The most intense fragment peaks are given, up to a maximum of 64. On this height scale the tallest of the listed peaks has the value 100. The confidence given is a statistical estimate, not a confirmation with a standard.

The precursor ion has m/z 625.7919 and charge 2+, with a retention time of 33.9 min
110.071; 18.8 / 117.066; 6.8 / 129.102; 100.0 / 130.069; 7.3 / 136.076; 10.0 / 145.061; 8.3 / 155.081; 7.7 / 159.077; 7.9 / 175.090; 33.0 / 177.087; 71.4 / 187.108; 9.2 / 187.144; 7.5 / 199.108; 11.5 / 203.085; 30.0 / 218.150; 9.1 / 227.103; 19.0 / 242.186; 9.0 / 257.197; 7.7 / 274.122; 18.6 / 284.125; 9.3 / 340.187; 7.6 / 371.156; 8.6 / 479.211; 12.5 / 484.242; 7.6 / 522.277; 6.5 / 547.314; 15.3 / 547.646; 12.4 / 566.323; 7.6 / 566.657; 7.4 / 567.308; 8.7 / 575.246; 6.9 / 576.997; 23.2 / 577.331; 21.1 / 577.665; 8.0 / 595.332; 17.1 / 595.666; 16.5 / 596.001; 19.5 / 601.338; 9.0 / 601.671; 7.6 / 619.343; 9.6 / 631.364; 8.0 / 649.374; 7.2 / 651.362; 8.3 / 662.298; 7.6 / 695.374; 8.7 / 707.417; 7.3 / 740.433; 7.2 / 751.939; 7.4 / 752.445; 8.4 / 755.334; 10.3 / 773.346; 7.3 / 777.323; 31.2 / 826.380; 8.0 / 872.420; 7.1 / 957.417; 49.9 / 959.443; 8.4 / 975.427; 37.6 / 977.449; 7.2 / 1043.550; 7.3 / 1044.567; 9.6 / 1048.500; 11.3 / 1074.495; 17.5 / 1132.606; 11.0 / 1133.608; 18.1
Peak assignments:
159.08	y2-18
175.09	a2
177.09	y2
203.09	b2
274.12	b3
479.21	b9-18^2+
662.30	b6
777.32	b7
957.42	b9-18
959.44	y9-18
975.43	b9
1048.50	y10
1074.50	b10
Shortlist: {"MAAMKEDPTVSA": "confident"}
Molecular formula: C51H87N13O19S2; Theoretical neutral mass: 1249.5683 Da; Precursor error: +0.8 ppm; Share of listed intensity explained: 36%; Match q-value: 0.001; Species: Homo sapiens; Measured neutral mass: 1249.569 Da

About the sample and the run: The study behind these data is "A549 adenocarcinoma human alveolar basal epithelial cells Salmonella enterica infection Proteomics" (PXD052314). The study's record names Escherichia coli and Homo sapiens. Experimental condition: strain: A549; material: cells. Digestion enzyme: none used. Tandem mass spectra were obtained on Orbitrap Exploris 480 by means of HCD fragmentation.